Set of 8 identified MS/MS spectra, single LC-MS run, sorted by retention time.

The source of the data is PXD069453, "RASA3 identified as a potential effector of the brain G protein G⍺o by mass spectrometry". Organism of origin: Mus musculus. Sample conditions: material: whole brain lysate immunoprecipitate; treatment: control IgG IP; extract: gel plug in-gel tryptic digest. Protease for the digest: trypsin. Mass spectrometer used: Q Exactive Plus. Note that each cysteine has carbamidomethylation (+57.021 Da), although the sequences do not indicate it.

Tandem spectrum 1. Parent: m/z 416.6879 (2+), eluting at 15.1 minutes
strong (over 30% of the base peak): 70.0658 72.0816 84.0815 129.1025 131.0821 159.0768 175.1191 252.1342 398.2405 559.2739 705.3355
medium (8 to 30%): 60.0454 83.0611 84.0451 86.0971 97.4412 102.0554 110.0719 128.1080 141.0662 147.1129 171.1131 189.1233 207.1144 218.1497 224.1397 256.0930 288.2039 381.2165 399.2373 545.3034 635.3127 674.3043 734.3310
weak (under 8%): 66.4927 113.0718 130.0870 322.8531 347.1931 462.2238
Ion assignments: 84.08 -> K-NH3 immonium, 129.10 -> y(1)-H2O, 559.27 -> y(5), 70.07 -> P immonium, 131.08 -> a(2), 159.08 -> b(2), 102.06 -> E immonium, 84.05 -> E-H2O immonium, 141.07 -> b(2)-H2O, 147.11 -> y(1), 218.15 -> y(2), 674.30 -> y(6), 60.05 -> S immonium, 256.09 -> b(3)-H2O, 130.09 -> y(1)-NH3, 347.19 -> y(3), 462.22 -> y(4)
Rank 1: ASDPDEAK
Confidence: 0.99
Could also be: nothing close
Modified residues: none
Theoretical neutral mass: 831.3610 Da
Error: +0.3 ppm

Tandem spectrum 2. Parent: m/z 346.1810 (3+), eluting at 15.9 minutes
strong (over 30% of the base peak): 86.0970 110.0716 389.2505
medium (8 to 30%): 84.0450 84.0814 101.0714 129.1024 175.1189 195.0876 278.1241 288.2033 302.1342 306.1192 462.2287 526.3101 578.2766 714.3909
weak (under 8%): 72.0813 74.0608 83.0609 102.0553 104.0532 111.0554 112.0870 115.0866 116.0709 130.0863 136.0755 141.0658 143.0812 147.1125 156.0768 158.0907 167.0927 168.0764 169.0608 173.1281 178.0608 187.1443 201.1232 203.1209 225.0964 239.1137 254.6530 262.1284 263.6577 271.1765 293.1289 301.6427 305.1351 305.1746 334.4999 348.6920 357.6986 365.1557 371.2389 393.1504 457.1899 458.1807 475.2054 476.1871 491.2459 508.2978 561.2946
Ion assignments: 110.07 -> H immonium, 389.25 -> y(3), 86.10 -> L/I immonium, 175.12 -> y(1), 84.05 -> Q-NH3 immonium, 288.20 -> y(2), 526.31 -> y(4), 306.12 -> b(3)-NH3, 714.39 -> y(6), 195.09 -> internal-GH, 101.07 -> a(1), 305.14 -> b(3)-H2O, 74.06 -> T immonium, 254.65 -> y(4)-H2O++, 263.66 -> y(4)++, 508.30 -> y(4)-H2O, 168.08 -> b(2)-H2O, 167.09 -> internal-GH-CO, 169.06 -> b(2)-NH3, 393.15 -> b(4)-NH3, 348.69 -> y(6)-H2O++, 225.10 -> internal-HS, 158.09 -> a(2), 371.24 -> y(3)-H2O, 239.11 -> internal-TH, 112.09 -> R-NH3 immonium, 357.70 -> y(6)++, 271.18 -> y(2)-NH3, 305.17 -> y(5)-H2O++
Rank 1: QGHSTHTLR
Confidence: 0.99
Could also be: nothing close
Modified residues: none
Theoretical neutral mass: 1035.5210 Da
Error: +0.2 ppm

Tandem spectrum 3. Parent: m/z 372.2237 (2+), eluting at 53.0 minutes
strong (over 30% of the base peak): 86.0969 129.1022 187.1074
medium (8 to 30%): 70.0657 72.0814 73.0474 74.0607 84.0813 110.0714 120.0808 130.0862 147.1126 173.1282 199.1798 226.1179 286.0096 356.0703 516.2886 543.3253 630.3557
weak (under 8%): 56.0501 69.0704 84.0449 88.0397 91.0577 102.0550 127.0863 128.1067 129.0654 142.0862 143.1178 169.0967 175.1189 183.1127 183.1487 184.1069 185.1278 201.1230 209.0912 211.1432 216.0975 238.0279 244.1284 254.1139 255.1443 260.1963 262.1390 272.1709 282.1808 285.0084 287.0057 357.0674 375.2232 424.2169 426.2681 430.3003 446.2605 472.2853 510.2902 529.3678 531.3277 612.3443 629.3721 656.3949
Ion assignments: 86.10 -> L/I immonium, 630.36 -> y(6), 70.07 -> P immonium, 543.33 -> y(5), 173.13 -> a(2), 175.12 -> y(1), 255.14 -> y(2)-NH3, 201.12 -> b(2), 272.17 -> y(2), 183.11 -> b(2)-H2O, 612.34 -> y(6)-H2O
Rank 1: ISASLPR
Confidence: 0.95
Could also be: nothing close
Modified residues: none
Theoretical neutral mass: 742.4337 Da
Error: -1.2 ppm

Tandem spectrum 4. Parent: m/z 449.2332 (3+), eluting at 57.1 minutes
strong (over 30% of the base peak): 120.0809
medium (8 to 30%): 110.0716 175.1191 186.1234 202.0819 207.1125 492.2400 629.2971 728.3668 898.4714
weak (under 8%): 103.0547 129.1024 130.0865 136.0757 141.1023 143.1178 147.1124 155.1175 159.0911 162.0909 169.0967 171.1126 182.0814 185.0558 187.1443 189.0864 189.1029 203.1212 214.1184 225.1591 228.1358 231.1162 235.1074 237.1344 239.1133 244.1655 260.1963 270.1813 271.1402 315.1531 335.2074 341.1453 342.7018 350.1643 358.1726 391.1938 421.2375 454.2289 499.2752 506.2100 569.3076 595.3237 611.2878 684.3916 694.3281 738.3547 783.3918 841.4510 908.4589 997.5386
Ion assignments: 120.08 -> F immonium, 629.30 -> y(5), 898.47 -> y(8), 207.11 -> a(2), 728.37 -> y(6), 202.08 -> internal-SN, 492.24 -> y(4), 186.12 -> internal-NV-CO, 110.07 -> H immonium, 175.12 -> y(1), 214.12 -> internal-NV, 235.11 -> b(2), 315.15 -> y(5)++, 841.45 -> y(7), 391.19 -> y(3), 271.14 -> internal-NVG, 237.13 -> internal-VH, 611.29 -> y(5)-H2O, 143.12 -> internal-GL-CO, 358.17 -> internal-SNVG, 270.18 -> internal-VGL, 189.09 -> internal-TS, 997.54 -> y(9), 499.28 -> y(9)++, 171.11 -> internal-GL, 239.11 -> internal-HT
Rank 1: FSNVGLVHTSER
Confidence: 0.99
Could also be: nothing close
Modified residues: none
Theoretical neutral mass: 1344.6786 Da
Error: -0.6 ppm

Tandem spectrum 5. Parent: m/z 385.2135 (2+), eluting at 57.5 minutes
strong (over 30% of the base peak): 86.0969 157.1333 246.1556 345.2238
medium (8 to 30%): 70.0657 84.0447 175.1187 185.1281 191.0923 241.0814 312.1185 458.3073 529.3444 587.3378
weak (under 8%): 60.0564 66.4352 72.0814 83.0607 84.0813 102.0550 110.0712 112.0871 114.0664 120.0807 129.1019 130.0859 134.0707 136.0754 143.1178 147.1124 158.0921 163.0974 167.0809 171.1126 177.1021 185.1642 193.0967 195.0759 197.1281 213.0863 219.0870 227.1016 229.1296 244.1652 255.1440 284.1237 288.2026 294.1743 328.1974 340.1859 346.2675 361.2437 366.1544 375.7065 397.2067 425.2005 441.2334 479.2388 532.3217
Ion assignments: 86.10 -> L/I immonium, 345.22 -> y(3), 246.16 -> y(2), 157.13 -> internal-AL-CO, 175.12 -> y(1), 529.34 -> y(5), 458.31 -> y(4), 84.04 -> a(1), 312.12 -> b(3), 241.08 -> b(2), 185.13 -> internal-AL, 397.21 -> a(4), 72.08 -> V immonium, 229.13 -> y(2)-NH3, 213.09 -> a(2), 158.09 -> y(1)-NH3, 425.20 -> b(4), 143.12 -> internal-VA-CO, 284.12 -> a(3), 102.06 -> E immonium, 328.20 -> y(3)-NH3, 171.11 -> internal-VA, 112.09 -> R-NH3 immonium
Rank 1: [-17.0265]-QEALVAR
Confidence: 0.99
Could also be: nothing close
Modified residues: cyclisation to pyroglutamate on the N-terminus
Theoretical neutral mass: 768.4130 Da
Error: -0.7 ppm

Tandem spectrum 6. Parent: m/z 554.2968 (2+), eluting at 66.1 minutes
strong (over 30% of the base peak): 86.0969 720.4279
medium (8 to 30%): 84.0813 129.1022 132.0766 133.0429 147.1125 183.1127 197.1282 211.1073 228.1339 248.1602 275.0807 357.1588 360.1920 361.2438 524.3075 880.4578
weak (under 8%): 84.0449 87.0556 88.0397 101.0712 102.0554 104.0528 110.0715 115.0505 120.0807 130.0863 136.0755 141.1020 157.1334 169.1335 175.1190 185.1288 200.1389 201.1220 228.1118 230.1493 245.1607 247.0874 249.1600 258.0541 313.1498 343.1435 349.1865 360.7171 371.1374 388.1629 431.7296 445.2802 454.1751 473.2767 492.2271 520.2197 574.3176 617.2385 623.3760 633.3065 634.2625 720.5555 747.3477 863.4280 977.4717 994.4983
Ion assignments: 86.10 -> L/I immonium, 720.43 -> y(6), 228.13 -> b(2), 360.19 -> internal-PVY, 133.04 -> C(cam) immonium, 524.31 -> y(4), 880.46 -> y(7), 248.16 -> y(2), 129.10 -> y(1)-H2O, 147.11 -> y(1), 211.11 -> b(2)-NH3, 361.24 -> y(3), 84.08 -> K-NH3 immonium, 275.08 -> internal-NC, 197.13 -> internal-PV, 357.16 -> internal-CPV, 388.16 -> b(3), 994.50 -> y(8), 200.14 -> a(2), 520.22 -> internal-CPVY, 136.08 -> Y immonium, 623.38 -> y(5), 130.09 -> y(1)-NH3, 473.28 -> internal-PVYI, 977.47 -> y(8)-NH3, 87.06 -> N immonium, 169.13 -> internal-PV-CO, 230.15 -> y(2)-H2O, 863.43 -> y(7)-NH3, 371.14 -> b(3)-NH3, 247.09 -> internal-NC-CO, 747.35 -> b(6), 431.73 -> y(7)-H2O++, 360.72 -> y(6)++
Rank 1: INCPVYITK
Confidence: 0.99
Could also be: nothing close
Modified residues: only the fixed ones
Theoretical neutral mass: 1106.5794 Da
Error: -0.3 ppm

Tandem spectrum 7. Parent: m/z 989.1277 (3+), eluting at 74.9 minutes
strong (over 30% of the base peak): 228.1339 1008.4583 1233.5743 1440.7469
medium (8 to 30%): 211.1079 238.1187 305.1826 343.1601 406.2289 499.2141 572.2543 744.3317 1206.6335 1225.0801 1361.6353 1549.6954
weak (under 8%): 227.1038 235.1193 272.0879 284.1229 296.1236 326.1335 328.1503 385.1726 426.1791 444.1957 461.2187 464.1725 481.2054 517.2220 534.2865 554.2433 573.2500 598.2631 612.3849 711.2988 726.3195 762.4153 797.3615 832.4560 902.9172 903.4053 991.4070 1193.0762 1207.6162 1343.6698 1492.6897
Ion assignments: 1440.75 -> y(14), 228.13 -> b(2), 343.16 -> b(3), 1206.63 -> y(12), 211.11 -> b(2)-NH3, 1225.08 -> y(24)++, 406.23 -> y(4), 305.18 -> y(3), 499.21 -> b(5)-H2O, 832.46 -> y(8), 328.15 -> internal-PET, 517.22 -> b(5), 1343.67 -> y(13), 326.13 -> b(3)-NH3, 1193.08 -> y(24)-CH4SO++, 227.10 -> internal-PE, 534.29 -> y(5), 235.12 -> internal-PH
Rank 1: NLDSSPETSSSM[+15.9949]SSVPHSSSIANLQTASK
Confidence: 0.90
Could also be: nothing close
Modified residues: oxidation on M12
Theoretical neutral mass: 2964.3618 Da
Error: -0.2 ppm

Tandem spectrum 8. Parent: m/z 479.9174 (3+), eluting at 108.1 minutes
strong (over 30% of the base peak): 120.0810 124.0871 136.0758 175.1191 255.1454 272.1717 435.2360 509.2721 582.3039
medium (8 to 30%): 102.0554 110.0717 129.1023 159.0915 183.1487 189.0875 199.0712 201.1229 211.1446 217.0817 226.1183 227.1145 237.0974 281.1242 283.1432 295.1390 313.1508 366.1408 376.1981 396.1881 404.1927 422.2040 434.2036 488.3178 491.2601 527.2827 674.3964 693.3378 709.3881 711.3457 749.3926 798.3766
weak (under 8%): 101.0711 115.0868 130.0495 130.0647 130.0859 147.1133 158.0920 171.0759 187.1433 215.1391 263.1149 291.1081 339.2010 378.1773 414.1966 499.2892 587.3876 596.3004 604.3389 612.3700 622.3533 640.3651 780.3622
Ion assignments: 120.08 -> F immonium, 582.30 -> y(4), 272.17 -> y(2), 136.08 -> Y immonium, 435.24 -> y(3), 175.12 -> y(1), 255.15 -> y(2)-NH3, 509.27 -> b(5)-H2O, 102.06 -> E immonium, 798.38 -> y(6), 226.12 -> internal-PQ, 711.35 -> y(5), 527.28 -> b(5), 313.15 -> internal-PQS, 217.08 -> internal-SE, 693.34 -> y(5)-H2O, 283.14 -> y(4)-NH3++, 183.15 -> a(2), 201.12 -> internal-LS, 199.07 -> internal-SE-H2O, 189.09 -> internal-ST, 211.14 -> b(2), 709.39 -> b(7)-H2O, 295.14 -> internal-PQS-H2O, 414.20 -> internal-PQST, 499.29 -> a(5), 640.37 -> b(6), 215.14 -> internal-TL, 612.37 -> a(6), 339.20 -> b(3), 187.14 -> internal-TL-CO, 101.07 -> Q immonium, 780.36 -> y(6)-H2O, 158.09 -> y(1)-NH3, 171.08 -> internal-ST-H2O, 622.35 -> b(6)-H2O
Rank 1: IPQSTLSEFYPR
Confidence: 0.99
Could also be: nothing close
Modified residues: none
Theoretical neutral mass: 1436.7300 Da
Error: +0.3 ppm